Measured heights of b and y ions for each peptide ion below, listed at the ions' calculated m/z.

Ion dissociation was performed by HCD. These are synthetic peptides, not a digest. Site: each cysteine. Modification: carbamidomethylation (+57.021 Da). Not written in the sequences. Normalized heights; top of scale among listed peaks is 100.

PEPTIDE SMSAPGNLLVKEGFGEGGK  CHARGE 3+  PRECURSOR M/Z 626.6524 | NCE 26
add_peak(219.080, 17) [b2];
add_peak(261.156, 2) [y3];
add_peak(306.112, 6) [b3];
add_peak(377.149, 2) [b4];
add_peak(651.310, 3) [y7];
add_peak(702.878, 4) [y14++];
add_peak(751.404, 100) [y15++];
add_peak(780.352, 4) [y8];
add_peak(786.923, 17) [y16++];
add_peak(830.439, 95) [y17++];
add_peak(908.447, 5) [y9];
add_peak(1007.516, 4) [y10];
add_peak(1120.600, 2) [y11]

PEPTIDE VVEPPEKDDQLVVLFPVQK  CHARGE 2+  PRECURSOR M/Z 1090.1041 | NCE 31
add_peak(147.113, 4) [y1];
add_peak(199.144, 6) [b2];
add_peak(275.171, 11) [y2];
add_peak(328.187, 6) [b3];
add_peak(471.293, 56) [y4];
add_peak(618.361, 20) [y5];
add_peak(625.817, 12) [b11++];
add_peak(675.351, 12) [b12++];
add_peak(724.885, 4) [b13++];
add_peak(731.445, 7) [y6];
add_peak(781.427, 3) [b14++];
add_peak(830.513, 6) [y7];
add_peak(877.988, 3) [y15++];
add_peak(926.514, 100) [y16++];
add_peak(929.582, 3) [y8];
add_peak(991.036, 9) [y17++];
add_peak(1170.724, 3) [y10];
add_peak(1250.626, 3) [b11];
add_peak(1349.695, 4) [b12];
add_peak(1400.778, 3) [y12];
add_peak(1448.763, 3) [b13];
add_peak(1561.847, 5) [b14];
add_peak(1708.916, 10) [b15];
add_peak(1754.969, 4) [y15];
add_peak(1852.021, 4) [y16]

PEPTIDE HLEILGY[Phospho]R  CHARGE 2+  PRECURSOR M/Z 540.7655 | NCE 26
add_peak(175.119, 8) [y1];
add_peak(251.150, 90) [b2];
add_peak(380.193, 17) [b3];
add_peak(475.170, 24) [y3];
add_peak(493.277, 19) [b4];
add_peak(588.254, 30) [y4];
add_peak(606.361, 13) [b5];
add_peak(701.338, 44) [y5];
add_peak(830.381, 100) [y6];
add_peak(943.465, 58) [y7]

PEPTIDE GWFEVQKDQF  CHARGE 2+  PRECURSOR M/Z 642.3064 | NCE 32
add_peak(166.086, 45) [y1];
add_peak(244.108, 100) [b2];
add_peak(294.145, 8) [y2];
add_peak(391.176, 16) [b3];
add_peak(520.219, 19) [b4];
add_peak(537.267, 29) [y4];
add_peak(665.325, 15) [y5];
add_peak(764.394, 32) [y6];
add_peak(875.441, 19) [b7];
add_peak(893.436, 11) [y7];
add_peak(990.468, 12) [b8];
add_peak(1040.505, 19) [y8];
add_peak(1118.526, 9) [b9]

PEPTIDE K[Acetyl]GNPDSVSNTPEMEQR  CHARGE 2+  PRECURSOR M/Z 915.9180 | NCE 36
add_peak(175.119, 16) [y1];
add_peak(228.134, 36) [b2];
add_peak(303.178, 36) [y2];
add_peak(342.177, 68) [b3];
add_peak(432.220, 10) [y3];
add_peak(439.230, 4) [b4];
add_peak(546.243, 4) [y9++];
add_peak(554.257, 2) [b5];
add_peak(563.261, 24) [y4];
add_peak(641.289, 2) [b6];
add_peak(692.303, 4) [y5];
add_peak(740.357, 2) [b7];
add_peak(789.356, 86) [y6];
add_peak(890.404, 25) [y7];
add_peak(1004.447, 25) [y8];
add_peak(1091.479, 100) [y9];
add_peak(1190.547, 25) [y10];
add_peak(1277.579, 48) [y11];
add_peak(1392.606, 11) [y12];
add_peak(1489.659, 43) [y13];
add_peak(1660.723, 2) [y15]

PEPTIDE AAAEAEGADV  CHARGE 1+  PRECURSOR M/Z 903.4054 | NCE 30
add_peak(143.081, 20) [b2];
add_peak(214.119, 37) [b3];
add_peak(233.113, 21) [y2];
add_peak(343.161, 100) [b4];
add_peak(361.172, 11) [y4];
add_peak(414.198, 60) [b5];
add_peak(490.214, 25) [y5];
add_peak(543.241, 39) [b6];
add_peak(561.251, 21) [y6];
add_peak(600.262, 39) [b7];
add_peak(671.299, 24) [b8];
add_peak(761.331, 7) [y8];
add_peak(786.326, 15) [b9]

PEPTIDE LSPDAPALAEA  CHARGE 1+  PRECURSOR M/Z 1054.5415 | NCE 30
add_peak(201.123, 4) [b2];
add_peak(219.098, 6) [y2];
add_peak(290.135, 3) [y3];
add_peak(298.176, 2) [b3];
add_peak(403.219, 7) [y4];
add_peak(413.203, 3) [b4];
add_peak(484.240, 21) [b5];
add_peak(571.309, 100) [y6];
add_peak(581.293, 5) [b6];
add_peak(642.346, 11) [y7];
add_peak(652.330, 24) [b7];
add_peak(836.451, 12) [b9];
add_peak(854.425, 27) [y9];
add_peak(965.494, 6) [b10]

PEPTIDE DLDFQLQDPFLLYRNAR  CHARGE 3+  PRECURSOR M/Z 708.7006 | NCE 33
add_peak(175.119, 5) [y1];
add_peak(229.118, 14) [b2];
add_peak(344.145, 21) [b3];
add_peak(360.199, 2) [y3];
add_peak(491.214, 2) [b4];
add_peak(575.330, 100) [y9++];
add_peak(632.844, 8) [y10++];
add_peak(696.873, 20) [y11++];
add_peak(753.415, 35) [y12++];
add_peak(817.444, 15) [y13++];
add_peak(890.978, 14) [y14++];
add_peak(939.973, 3) [b15++];
add_peak(948.492, 12) [y15++];
add_peak(1149.653, 2) [y9]

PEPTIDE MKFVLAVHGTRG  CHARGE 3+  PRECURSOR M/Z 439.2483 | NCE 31
add_peak(260.143, 21) [b2];
add_peak(264.138, 67) [y5++];
add_peak(313.672, 20) [y6++];
add_peak(333.188, 5) [y3];
add_peak(349.191, 30) [y7++];
add_peak(390.210, 76) [y4];
add_peak(405.733, 80) [y8++];
add_peak(407.211, 13) [b3];
add_peak(455.267, 43) [y9++];
add_peak(463.768, 2) [b8++];
add_peak(506.280, 3) [b4];
add_peak(527.268, 100) [y5];
add_peak(528.801, 90) [y10++];
add_peak(592.849, 33) [y11++];
add_peak(619.364, 2) [b5];
add_peak(626.337, 48) [y6];
add_peak(690.401, 7) [b6];
add_peak(697.374, 63) [y7];
add_peak(789.469, 3) [b7];
add_peak(810.458, 71) [y8];
add_peak(909.526, 12) [y9];
add_peak(1056.595, 5) [y10]

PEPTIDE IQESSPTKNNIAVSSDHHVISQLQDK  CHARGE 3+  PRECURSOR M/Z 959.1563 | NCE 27
add_peak(242.150, 100) [b2];
add_peak(602.825, 100) [y10++];
add_peak(718.373, 50) [y6];
add_peak(1023.006, 50) [b19++];
add_peak(1067.584, 50) [y9];
add_peak(1166.106, 100) [y21++];
add_peak(1317.660, 100) [y24++]

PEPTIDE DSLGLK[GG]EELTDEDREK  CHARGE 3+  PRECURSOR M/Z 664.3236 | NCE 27
add_peak(147.113, 2) [y1];
add_peak(203.066, 10) [b2];
add_peak(316.150, 2) [b3];
add_peak(338.667, 2) [y5++];
add_peak(373.172, 6) [b4];
add_peak(396.180, 2) [y6++];
add_peak(432.257, 4) [y3];
add_peak(446.704, 5) [y7++];
add_peak(486.256, 2) [b5];
add_peak(503.246, 3) [y8++];
add_peak(547.283, 3) [y4];
add_peak(567.767, 2) [y9++];
add_peak(632.289, 8) [y10++];
add_peak(658.322, 16) [b11++];
add_peak(676.326, 5) [y5];
add_peak(728.394, 2) [b6];
add_peak(753.358, 29) [y11++];
add_peak(791.353, 10) [y6];
add_peak(809.900, 18) [y12++];
add_peak(838.410, 100) [y13++];
add_peak(857.436, 1) [b7];
add_peak(892.401, 11) [y7];
add_peak(894.952, 20) [y14++];
add_peak(986.479, 3) [b8];
add_peak(1005.485, 3) [y8];
add_peak(1134.527, 3) [y9];
add_peak(1263.570, 4) [y10]

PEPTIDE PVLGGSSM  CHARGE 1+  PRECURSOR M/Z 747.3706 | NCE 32
add_peak(150.058, 5) [y1];
add_peak(197.128, 100) [b2];
add_peak(237.090, 13) [y2];
add_peak(310.213, 34) [b3];
add_peak(324.122, 4) [y3];
add_peak(367.234, 11) [b4];
add_peak(424.255, 9) [b5];
add_peak(438.165, 10) [y5];
add_peak(511.287, 16) [b6];
add_peak(551.249, 28) [y6];
add_peak(598.320, 5) [b7];
add_peak(650.318, 4) [y7]

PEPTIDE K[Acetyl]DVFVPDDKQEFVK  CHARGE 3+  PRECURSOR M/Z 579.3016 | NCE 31
add_peak(147.113, 14) [y1];
add_peak(246.181, 6) [y2];
add_peak(286.140, 37) [b2];
add_peak(385.208, 38) [b3];
add_peak(389.727, 5) [y6++];
add_peak(393.250, 5) [y3];
add_peak(447.240, 22) [y7++];
add_peak(504.753, 4) [y8++];
add_peak(522.292, 6) [y4];
add_peak(532.277, 18) [b4];
add_peak(553.280, 100) [y9++];
add_peak(602.814, 17) [y10++];
add_peak(631.345, 9) [b5];
add_peak(650.351, 12) [y5];
add_peak(676.348, 7) [y11++];
add_peak(725.882, 12) [y12++];
add_peak(778.446, 7) [y6];
add_peak(783.396, 12) [y13++];
add_peak(893.473, 11) [y7];
add_peak(1008.500, 10) [y8];
add_peak(1105.552, 74) [y9];
add_peak(1204.621, 5) [y10];
add_peak(1351.689, 3) [y11]